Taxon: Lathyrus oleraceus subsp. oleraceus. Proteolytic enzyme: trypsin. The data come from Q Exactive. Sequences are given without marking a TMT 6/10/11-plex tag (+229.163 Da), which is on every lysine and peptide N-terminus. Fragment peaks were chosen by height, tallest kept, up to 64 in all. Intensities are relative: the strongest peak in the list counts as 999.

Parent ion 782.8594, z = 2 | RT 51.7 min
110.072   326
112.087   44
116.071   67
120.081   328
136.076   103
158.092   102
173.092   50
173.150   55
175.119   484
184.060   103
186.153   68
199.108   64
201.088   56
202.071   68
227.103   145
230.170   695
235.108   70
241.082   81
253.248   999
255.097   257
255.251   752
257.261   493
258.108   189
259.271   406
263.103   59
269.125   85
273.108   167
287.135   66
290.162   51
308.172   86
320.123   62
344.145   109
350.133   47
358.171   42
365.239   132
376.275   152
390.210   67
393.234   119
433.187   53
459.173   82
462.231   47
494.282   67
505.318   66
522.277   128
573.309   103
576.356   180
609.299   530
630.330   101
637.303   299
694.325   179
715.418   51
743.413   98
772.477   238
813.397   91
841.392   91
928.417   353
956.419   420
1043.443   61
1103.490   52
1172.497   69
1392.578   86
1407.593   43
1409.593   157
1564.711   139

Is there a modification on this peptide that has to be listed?
No, there is none to report.

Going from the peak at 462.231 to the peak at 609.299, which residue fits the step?
The step is 147.068; phenylalanine (F) has residue mass 147.068 and matches it.

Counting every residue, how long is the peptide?
11 amino acid residues.

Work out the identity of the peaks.
112.09: imm. R-NH3, 120.08: imm. F, 136.08: imm. Y, 158.09: y1-NH3+, 175.12: y1+, 230.17: cleaved tag, 287.14: y2-NH3+, 320.12: DGF internal, 350.13: DFS internal, 358.17: y3-NH3+, 365.24: a1+, 393.23: b1+, 462.23: y4+, 494.28: a2+, 522.28: b2+, 609.30: y5+, 637.30: b3+, 694.33: b4+, 813.40: a5+, 841.39: b5+, 928.42: y8+, 956.42: b6+, 1043.44: y9+, 1103.49: b7+, 1564.71: prec+

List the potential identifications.
YEDGFDFSAER (99%)

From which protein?
NADP-dependent oxidoreductase domain-containing protein (KIW84_072694, A0A9D4ZWC9, Pisum sativum), residues 91 to 101.

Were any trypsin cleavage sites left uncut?
It has none.